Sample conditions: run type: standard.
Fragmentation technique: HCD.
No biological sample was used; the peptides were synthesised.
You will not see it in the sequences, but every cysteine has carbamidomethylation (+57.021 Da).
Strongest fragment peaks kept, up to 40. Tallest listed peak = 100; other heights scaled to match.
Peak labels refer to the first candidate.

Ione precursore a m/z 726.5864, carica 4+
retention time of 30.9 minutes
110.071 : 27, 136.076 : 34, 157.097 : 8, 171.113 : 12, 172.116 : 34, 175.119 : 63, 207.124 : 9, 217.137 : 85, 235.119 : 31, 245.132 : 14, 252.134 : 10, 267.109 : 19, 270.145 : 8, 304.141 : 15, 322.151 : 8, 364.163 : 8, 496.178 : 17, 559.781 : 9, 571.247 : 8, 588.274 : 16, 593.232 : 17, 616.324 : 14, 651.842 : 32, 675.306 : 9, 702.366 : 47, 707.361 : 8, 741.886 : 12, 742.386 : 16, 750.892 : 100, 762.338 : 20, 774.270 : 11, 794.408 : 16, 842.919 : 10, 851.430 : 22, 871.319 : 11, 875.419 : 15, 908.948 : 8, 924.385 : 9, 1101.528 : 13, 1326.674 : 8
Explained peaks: 110.07 imm H, 136.08 imm Y, 175.12 y1, 207.12 internal PH-CO, 217.14 a2, 235.12 internal PH, 245.13 b2, 252.13 internal PTA-H2O, 267.11 internal HE, 270.15 internal PTA, 304.14 internal SPH-H2O, 322.15 internal SPH, 364.16 internal PHE, 496.18 internal HEND, 559.78 y10++, 571.25 y5-NH3, 588.27 y5, 593.23 b10-NH3++, 616.32 y11++, 651.84 y12++, 675.31 y6, 702.37 y13++, 741.89 y14-H2O++, 742.39 y14-H2O++ 13C, 750.89 y14++, 762.34 y7, 794.41 y15++, 842.92 y16-NH3++, 851.43 y16++, 875.42 y8, 908.95 y17++, 924.39 b8, 1101.53 y10-NH3
Sequences that fit:
1) MLSPHENDYDNSPTALSRISSPNSDR: 99%
Modifications: none
Calculated mass: 2902.3152 Da
Mass error: +0.5 ppm
Explained intensity: 89%
Backbone bonds with an ion: 15 of 25
Precursor neutral mass: 2902.316 Da
Order taken from the database: M1-L2, S3-D8, S17-R18, P22-D25